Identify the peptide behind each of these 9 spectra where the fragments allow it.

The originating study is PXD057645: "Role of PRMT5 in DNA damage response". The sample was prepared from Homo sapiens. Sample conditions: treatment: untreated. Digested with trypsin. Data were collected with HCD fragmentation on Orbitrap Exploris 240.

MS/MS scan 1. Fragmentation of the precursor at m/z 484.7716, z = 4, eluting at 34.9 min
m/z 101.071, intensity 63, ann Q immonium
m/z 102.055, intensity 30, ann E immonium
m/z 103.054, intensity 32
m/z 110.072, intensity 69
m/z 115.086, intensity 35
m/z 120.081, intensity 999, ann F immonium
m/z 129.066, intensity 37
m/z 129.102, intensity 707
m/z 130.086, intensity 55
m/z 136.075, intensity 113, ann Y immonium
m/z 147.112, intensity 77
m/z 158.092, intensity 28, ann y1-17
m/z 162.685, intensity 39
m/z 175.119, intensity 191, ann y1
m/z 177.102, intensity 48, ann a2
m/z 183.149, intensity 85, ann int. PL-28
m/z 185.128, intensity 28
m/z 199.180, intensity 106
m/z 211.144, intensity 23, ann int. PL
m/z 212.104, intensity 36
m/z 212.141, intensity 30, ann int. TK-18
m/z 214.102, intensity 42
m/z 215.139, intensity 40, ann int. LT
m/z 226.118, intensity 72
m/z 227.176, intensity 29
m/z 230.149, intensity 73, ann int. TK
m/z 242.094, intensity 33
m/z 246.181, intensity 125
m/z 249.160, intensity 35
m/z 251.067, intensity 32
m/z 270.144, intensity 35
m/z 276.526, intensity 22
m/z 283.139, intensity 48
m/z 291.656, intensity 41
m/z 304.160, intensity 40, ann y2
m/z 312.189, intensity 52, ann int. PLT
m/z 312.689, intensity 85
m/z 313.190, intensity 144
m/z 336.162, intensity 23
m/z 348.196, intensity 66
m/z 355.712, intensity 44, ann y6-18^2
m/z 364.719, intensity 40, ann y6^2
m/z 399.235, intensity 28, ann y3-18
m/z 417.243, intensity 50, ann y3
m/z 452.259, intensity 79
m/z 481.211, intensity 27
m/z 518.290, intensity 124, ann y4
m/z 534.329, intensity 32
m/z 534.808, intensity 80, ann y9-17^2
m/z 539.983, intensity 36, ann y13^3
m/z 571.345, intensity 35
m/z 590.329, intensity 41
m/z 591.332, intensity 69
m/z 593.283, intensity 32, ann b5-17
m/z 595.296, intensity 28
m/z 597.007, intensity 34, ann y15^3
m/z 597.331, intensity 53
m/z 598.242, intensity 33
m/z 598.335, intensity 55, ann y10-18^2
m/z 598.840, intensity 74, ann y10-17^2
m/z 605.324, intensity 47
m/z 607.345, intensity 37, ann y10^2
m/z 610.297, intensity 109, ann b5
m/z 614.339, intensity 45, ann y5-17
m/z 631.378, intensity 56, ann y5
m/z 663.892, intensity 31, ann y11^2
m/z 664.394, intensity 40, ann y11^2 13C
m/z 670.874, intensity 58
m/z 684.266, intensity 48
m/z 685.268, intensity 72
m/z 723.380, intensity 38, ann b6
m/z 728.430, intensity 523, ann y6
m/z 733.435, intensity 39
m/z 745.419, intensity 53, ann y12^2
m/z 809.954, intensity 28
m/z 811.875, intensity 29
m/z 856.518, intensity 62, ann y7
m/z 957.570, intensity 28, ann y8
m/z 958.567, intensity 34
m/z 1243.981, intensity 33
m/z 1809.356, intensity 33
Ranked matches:
1. FGNKYIQQTKPLTLER | 99%
Elemental formula: C88H142N24O25
Monoisotopic mass: 1935.0578 Da
Mass error: -0.3 ppm
Intensity explained: 54%
Bonds covered: 13 of 15
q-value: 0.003
From protein: Cleavage and polyadenylation specificity factor subunit 5 (NUDT21, O43809)
Residues: 20-35
Observed mass: 1935.057 Da
Order not fixed by the main ion series: G2-N3

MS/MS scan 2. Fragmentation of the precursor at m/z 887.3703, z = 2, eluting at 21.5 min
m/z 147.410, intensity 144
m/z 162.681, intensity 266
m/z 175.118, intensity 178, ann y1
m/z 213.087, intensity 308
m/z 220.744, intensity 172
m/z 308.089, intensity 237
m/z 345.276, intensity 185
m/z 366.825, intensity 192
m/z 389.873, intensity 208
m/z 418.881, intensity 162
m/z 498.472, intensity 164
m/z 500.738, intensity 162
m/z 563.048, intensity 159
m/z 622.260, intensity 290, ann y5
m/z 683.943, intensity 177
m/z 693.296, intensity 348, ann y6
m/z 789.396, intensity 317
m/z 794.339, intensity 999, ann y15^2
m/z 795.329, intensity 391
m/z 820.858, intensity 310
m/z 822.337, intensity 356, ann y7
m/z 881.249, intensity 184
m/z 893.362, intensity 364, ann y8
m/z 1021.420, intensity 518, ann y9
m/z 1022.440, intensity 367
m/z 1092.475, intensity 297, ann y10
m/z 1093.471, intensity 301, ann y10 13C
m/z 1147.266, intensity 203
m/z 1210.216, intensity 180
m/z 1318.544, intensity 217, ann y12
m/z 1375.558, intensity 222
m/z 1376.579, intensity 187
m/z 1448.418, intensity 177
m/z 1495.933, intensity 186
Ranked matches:
1. ADPDGPEAQAEAC[Carbamidomethyl]SGE[Methyl]R | 85%
2. something unlisted | 15%
Elemental formula: C69H108N22O31S
Monoisotopic mass: 1772.7272 Da
Mass error: -0.6 ppm
Intensity explained: 42%
Bonds covered: 9 of 16
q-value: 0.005
From protein: H/ACA ribonucleoprotein complex subunit 2 (NHP2, Q9NX24)
Residues: 6-22
Observed mass: 1772.726 Da
Order not fixed by the main ion series: A1-D2, P3-G5, P6-E7, C13-E16

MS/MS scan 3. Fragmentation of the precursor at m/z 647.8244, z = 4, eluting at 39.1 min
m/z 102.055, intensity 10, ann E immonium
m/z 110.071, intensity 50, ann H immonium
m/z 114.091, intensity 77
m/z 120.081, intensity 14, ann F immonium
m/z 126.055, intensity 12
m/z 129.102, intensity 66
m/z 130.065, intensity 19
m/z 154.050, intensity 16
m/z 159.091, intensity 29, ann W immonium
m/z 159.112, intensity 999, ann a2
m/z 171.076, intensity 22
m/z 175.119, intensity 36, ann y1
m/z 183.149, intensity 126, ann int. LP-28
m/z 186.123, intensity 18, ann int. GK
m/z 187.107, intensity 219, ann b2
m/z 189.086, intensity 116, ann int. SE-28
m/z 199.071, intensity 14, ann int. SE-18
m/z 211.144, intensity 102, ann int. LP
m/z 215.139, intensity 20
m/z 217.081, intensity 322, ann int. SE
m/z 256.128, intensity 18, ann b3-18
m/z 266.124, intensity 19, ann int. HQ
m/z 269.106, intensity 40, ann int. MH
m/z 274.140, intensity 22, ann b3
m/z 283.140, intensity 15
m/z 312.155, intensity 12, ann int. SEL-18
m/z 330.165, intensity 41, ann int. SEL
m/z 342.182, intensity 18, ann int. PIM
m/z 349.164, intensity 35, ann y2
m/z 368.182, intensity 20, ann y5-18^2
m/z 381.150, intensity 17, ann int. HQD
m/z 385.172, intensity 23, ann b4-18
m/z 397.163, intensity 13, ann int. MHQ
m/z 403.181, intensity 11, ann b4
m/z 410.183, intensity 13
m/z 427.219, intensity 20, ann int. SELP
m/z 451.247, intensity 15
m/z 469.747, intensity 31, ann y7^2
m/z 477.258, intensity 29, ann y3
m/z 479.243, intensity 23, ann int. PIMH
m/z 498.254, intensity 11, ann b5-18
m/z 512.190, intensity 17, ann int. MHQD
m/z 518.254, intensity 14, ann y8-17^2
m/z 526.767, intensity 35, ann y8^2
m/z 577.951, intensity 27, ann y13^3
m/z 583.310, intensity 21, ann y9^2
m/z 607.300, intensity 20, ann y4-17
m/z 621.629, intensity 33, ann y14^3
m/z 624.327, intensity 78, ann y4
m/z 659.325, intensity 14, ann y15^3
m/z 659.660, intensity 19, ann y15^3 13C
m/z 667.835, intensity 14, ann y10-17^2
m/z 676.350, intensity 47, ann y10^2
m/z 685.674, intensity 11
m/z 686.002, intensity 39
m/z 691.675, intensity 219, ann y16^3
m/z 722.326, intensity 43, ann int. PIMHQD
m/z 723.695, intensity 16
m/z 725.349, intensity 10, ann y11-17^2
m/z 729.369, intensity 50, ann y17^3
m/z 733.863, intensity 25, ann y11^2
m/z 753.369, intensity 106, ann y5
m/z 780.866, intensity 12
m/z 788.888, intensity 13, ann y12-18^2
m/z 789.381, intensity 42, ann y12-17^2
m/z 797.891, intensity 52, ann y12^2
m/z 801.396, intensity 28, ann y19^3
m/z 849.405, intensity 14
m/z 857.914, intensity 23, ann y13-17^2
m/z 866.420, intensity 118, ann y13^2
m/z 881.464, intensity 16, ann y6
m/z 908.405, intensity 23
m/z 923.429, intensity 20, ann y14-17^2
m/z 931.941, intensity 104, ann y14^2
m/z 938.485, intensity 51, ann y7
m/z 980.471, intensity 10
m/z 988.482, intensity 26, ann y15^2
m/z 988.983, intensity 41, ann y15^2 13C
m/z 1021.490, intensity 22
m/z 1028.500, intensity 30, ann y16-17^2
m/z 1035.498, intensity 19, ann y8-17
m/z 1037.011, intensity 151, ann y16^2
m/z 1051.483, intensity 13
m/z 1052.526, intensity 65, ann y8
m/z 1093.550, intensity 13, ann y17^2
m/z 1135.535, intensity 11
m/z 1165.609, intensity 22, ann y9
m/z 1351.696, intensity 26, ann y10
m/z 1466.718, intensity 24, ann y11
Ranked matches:
1. SVSELPIMHQDWLNGKEFKC[Propionamide]R | 90%
Elemental formula: C114H178N32O33S2
Monoisotopic mass: 2587.2675 Da
Mass error: +0.4 ppm
Intensity explained: 90%
Bonds covered: 19 of 20
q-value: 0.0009
Observed mass: 2587.268 Da
Order not fixed by the main ion series: S1-V2

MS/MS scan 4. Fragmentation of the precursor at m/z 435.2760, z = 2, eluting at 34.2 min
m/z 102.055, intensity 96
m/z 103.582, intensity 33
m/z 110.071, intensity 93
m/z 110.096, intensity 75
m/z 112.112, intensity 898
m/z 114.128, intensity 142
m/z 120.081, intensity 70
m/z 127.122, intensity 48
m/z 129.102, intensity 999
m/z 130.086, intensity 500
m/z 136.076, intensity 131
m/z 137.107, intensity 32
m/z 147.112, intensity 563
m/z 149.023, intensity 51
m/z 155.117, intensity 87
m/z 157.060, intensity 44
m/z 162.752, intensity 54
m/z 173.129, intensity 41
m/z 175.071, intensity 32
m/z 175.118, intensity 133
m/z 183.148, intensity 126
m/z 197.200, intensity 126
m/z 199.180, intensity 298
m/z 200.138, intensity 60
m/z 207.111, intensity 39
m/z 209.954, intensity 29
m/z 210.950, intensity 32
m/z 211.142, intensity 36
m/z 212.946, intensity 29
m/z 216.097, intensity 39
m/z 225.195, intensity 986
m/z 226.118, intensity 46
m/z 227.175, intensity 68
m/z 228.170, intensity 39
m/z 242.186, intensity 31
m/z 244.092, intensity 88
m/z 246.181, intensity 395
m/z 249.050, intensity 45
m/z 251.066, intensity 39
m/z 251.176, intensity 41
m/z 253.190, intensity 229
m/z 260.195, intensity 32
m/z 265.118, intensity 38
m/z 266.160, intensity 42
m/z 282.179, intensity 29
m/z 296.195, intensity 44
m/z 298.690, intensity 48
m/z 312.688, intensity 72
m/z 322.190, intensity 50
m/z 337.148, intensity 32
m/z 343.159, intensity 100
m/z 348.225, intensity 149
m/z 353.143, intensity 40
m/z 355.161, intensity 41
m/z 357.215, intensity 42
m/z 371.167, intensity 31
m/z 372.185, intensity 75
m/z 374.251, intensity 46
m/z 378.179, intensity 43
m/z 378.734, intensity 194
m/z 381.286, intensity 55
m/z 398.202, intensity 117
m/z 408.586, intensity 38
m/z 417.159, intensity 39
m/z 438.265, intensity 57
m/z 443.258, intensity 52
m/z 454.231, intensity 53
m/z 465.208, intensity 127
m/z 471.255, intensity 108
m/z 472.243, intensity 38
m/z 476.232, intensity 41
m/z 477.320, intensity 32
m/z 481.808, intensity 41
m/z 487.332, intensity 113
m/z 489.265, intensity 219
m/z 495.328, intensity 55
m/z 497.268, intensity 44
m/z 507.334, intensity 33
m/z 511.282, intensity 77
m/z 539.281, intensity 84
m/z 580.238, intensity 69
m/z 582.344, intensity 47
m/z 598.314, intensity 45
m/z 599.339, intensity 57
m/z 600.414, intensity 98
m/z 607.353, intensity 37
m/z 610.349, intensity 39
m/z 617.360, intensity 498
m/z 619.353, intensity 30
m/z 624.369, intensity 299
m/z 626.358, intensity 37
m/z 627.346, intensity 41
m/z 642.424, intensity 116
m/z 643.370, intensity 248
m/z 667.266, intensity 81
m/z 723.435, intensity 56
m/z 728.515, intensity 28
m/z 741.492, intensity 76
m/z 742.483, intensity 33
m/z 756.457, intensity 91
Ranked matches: unknown
Observed mass: 868.537 Da

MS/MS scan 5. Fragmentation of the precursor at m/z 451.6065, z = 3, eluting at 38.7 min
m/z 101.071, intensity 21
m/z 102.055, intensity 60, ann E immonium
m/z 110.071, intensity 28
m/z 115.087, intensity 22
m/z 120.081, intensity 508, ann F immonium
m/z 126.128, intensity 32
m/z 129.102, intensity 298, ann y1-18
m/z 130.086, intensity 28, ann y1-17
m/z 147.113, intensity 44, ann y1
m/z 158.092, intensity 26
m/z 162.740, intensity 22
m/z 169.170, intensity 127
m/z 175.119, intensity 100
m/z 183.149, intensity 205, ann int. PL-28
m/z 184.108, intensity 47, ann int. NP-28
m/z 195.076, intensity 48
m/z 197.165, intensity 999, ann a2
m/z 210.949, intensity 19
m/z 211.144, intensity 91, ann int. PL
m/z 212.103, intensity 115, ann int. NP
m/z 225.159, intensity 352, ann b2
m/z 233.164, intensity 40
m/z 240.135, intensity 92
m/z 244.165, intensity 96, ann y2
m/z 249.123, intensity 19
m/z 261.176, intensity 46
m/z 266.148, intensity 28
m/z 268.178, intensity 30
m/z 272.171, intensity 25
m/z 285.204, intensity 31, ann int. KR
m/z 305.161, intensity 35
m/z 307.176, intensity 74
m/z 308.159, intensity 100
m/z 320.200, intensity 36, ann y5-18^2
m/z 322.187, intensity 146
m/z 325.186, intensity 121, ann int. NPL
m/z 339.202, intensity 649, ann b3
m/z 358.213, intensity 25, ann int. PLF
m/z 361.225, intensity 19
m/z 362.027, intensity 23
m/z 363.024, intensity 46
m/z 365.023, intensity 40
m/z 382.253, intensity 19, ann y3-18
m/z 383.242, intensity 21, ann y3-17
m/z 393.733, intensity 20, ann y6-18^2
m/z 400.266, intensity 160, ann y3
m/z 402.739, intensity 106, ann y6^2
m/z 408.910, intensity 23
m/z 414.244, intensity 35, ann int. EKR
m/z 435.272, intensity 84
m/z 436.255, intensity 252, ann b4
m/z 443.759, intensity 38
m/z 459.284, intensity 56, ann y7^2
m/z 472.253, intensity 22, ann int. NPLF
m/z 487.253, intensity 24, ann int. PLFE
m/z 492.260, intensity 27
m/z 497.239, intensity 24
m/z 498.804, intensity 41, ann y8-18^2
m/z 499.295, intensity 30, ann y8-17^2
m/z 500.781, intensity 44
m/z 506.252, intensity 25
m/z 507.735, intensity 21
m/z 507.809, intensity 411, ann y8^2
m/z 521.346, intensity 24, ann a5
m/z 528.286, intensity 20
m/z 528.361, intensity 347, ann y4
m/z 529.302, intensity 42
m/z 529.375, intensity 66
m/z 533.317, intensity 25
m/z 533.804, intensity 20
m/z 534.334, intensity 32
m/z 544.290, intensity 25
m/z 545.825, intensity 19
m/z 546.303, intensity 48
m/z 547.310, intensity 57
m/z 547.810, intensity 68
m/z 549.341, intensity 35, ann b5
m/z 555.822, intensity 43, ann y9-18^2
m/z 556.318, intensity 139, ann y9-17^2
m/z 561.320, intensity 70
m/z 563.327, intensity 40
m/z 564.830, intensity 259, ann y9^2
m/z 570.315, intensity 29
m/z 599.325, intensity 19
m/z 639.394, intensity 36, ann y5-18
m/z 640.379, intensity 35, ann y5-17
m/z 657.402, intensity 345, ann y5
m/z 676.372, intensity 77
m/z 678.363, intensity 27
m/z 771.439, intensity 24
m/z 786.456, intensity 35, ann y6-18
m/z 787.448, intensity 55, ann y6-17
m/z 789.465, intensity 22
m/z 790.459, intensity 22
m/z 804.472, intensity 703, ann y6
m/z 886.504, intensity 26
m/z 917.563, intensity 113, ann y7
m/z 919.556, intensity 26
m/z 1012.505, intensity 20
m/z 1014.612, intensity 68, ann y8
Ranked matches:
1. [Delta:H(2)C(2)]-VVNPLFEKRPK | 90%
Monoisotopic mass: 1351.7976 Da
Mass error: +0.0 ppm
Intensity explained: 76%
Bonds covered: 9 of 10
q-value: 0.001
From protein: Large ribosomal subunit protein eL8 (RPL7A, P62424)
Residues: 27-37
Observed mass: 1351.798 Da
Order not fixed by the main ion series: V1-V2

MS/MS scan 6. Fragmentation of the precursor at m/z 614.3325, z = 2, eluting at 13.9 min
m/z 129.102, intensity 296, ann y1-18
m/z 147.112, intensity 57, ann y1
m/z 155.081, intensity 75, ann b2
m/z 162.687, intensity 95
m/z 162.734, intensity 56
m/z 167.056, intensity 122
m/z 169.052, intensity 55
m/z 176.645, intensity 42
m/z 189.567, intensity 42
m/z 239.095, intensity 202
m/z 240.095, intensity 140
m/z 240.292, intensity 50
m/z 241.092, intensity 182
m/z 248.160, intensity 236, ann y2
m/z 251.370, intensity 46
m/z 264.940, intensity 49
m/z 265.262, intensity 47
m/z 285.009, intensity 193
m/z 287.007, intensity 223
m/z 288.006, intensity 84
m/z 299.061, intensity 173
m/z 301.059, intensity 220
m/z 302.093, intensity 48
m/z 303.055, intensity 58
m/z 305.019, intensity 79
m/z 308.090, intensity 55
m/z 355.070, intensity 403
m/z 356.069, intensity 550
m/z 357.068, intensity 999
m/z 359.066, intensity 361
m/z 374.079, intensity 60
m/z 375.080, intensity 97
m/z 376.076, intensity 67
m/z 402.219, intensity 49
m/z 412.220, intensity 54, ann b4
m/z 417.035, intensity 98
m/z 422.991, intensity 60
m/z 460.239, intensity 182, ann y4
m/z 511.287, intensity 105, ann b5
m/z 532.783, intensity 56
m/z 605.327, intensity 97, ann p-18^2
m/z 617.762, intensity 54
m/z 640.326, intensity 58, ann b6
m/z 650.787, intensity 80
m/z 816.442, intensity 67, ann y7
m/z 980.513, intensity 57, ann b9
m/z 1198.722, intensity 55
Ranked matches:
1. [Delta:H(2)C(2)]-AGEKVEKPDTK | 70%
2. something unlisted | 30%
Observed mass: 1226.650 Da

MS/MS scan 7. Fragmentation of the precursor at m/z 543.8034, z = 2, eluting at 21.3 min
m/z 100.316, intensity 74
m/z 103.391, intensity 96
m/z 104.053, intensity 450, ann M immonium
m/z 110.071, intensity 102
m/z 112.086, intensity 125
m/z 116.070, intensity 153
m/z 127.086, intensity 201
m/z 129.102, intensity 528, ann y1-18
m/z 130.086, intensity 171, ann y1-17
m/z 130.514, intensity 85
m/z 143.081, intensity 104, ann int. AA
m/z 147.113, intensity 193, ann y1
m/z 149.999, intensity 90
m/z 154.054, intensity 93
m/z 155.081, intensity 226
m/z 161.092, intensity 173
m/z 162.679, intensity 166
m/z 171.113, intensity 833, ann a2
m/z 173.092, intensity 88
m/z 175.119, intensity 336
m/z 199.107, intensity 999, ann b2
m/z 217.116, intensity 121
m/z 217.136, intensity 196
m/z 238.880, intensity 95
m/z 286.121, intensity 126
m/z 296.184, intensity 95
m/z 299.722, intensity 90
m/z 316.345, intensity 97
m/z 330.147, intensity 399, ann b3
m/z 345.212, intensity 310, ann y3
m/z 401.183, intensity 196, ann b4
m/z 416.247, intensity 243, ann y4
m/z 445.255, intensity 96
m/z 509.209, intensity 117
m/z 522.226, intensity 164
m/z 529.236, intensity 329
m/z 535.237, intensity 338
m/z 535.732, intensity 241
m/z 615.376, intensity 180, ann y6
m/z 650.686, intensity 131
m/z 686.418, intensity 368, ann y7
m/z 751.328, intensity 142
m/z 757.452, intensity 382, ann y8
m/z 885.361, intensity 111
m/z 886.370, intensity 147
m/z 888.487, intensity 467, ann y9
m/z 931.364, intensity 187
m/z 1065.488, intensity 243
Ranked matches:
1. [Delta:H(2)C(2)]-TAMAAAKAPTK | 85%
2. something unlisted | 15%
Monoisotopic mass: 1085.5903 Da
Mass error: +1.8 ppm
Intensity explained: 53%
Bonds covered: 7 of 10
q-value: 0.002
From protein: Large ribosomal subunit protein eL24 (RPL24, P83731)
Residues: 125-135
Observed mass: 1085.592 Da
Order not fixed by the main ion series: T1-A2, A6-K7, P9-T10

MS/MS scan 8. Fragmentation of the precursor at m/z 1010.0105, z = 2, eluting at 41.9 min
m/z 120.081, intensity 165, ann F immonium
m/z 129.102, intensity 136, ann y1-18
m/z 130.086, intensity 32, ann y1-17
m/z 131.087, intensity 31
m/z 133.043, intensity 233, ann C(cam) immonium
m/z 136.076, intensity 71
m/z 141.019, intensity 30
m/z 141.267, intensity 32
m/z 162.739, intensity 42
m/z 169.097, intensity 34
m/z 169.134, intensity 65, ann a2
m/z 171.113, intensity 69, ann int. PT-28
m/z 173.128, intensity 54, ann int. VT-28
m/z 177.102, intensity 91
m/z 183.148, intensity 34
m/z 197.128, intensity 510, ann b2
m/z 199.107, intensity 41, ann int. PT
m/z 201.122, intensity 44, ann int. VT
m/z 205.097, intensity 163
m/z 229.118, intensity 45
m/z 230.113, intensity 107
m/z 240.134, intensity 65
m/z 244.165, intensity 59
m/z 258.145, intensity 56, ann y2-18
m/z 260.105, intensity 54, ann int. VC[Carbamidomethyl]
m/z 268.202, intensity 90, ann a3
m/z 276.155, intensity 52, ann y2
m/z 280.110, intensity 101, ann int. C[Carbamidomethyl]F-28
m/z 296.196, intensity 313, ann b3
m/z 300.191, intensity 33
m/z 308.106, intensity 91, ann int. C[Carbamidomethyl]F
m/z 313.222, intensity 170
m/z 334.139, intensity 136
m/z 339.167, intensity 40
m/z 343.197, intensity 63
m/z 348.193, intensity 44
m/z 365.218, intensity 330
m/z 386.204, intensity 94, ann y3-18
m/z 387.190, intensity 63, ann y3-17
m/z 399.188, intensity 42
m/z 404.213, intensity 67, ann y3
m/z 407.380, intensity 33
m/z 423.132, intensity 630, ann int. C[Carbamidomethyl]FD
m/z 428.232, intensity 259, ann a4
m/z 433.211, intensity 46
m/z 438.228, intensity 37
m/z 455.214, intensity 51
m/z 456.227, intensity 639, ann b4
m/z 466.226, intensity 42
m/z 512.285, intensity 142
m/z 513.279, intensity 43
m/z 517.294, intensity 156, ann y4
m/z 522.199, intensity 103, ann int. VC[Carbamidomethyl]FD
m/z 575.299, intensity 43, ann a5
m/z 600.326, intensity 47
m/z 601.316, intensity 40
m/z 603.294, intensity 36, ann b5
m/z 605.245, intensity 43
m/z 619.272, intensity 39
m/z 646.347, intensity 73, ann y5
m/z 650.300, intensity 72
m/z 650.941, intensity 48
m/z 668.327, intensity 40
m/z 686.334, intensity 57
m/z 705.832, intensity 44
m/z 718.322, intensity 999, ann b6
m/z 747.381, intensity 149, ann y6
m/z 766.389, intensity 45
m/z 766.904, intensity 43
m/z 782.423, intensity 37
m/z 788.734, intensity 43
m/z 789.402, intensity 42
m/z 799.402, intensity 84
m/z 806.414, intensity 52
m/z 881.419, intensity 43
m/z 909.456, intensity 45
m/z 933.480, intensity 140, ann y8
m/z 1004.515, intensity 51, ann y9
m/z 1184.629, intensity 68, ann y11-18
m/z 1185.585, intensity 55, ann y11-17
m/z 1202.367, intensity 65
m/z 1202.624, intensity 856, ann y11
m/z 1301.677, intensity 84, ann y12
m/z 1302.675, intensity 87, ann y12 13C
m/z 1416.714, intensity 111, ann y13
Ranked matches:
1. [Delta:H(2)C(2)]-LGVC[Carbamidomethyl]FDVPTASVTEIQEK | 90%
Monoisotopic mass: 2018.0030 Da
Mass error: +1.7 ppm
Intensity explained: 70%
Bonds covered: 13 of 17
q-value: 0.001
From protein: Nucleolar RNA helicase 2 (DDX21, Q9NR30)
Residues: 679-696
Observed mass: 2018.006 Da
Order not fixed by the main ion series: L1-G2, P8-T9, S11-V12, E17-K18

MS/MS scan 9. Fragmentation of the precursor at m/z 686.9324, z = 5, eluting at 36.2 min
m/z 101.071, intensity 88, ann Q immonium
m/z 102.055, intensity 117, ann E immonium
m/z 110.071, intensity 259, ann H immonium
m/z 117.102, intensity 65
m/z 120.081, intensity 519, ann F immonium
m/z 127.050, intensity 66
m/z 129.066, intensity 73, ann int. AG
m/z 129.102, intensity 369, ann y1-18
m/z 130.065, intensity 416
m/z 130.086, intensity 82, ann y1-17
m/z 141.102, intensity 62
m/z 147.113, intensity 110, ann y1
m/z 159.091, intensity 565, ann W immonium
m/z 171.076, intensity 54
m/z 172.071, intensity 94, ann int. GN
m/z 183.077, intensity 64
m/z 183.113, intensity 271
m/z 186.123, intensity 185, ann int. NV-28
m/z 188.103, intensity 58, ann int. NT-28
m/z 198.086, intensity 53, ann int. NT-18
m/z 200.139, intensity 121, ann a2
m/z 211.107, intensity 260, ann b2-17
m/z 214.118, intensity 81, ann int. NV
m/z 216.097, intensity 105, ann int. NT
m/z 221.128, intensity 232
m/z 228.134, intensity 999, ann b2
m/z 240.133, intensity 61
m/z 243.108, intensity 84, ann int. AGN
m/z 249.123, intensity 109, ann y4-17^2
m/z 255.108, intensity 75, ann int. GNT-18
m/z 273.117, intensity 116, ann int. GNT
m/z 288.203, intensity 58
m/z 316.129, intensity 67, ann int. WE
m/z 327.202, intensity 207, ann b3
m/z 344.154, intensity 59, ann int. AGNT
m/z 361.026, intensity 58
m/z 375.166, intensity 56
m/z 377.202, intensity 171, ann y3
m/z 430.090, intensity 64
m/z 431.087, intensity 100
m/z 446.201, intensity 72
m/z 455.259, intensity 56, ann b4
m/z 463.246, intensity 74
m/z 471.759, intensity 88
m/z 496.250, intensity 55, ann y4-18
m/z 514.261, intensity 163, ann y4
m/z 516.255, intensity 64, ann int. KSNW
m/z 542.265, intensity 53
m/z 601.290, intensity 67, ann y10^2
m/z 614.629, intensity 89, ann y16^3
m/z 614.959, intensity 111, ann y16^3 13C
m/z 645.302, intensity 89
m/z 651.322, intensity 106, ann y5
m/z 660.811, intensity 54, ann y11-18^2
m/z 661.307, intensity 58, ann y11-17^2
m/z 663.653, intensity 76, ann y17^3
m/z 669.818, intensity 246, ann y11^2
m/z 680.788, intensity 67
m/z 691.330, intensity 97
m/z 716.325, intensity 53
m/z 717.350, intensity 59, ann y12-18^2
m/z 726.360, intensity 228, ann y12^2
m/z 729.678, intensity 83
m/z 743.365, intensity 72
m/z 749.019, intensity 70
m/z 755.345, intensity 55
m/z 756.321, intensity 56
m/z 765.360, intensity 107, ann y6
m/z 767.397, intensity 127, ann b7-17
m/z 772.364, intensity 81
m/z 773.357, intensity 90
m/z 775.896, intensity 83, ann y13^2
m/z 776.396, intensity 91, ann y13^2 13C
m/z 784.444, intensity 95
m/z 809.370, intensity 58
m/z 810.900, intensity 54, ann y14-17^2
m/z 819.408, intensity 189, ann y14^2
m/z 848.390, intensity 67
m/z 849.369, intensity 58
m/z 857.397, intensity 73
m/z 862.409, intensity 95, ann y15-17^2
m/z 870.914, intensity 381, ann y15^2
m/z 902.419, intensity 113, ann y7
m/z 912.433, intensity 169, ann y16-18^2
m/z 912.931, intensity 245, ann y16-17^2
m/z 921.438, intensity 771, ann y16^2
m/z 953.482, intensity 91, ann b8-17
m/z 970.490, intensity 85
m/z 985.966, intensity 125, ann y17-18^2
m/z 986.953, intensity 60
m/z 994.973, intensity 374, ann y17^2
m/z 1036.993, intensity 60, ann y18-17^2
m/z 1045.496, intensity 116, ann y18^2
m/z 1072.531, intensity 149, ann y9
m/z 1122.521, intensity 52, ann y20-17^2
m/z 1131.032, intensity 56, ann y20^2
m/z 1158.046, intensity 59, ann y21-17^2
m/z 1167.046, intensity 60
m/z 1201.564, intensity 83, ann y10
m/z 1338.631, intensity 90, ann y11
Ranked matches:
1. LNVQKSNWEAGNTFTCSVLHEGLHNHHTEK | 99%
Elemental formula: C148H224N46O47S
Monoisotopic mass: 3429.6273 Da
Mass error: -0.5 ppm
Intensity explained: 76%
Bonds covered: 20 of 29
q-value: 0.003
Observed mass: 3429.626 Da
Order not fixed by the main ion series: L1-N2, K5-A10, G11-N12, G22-L23, T28-E29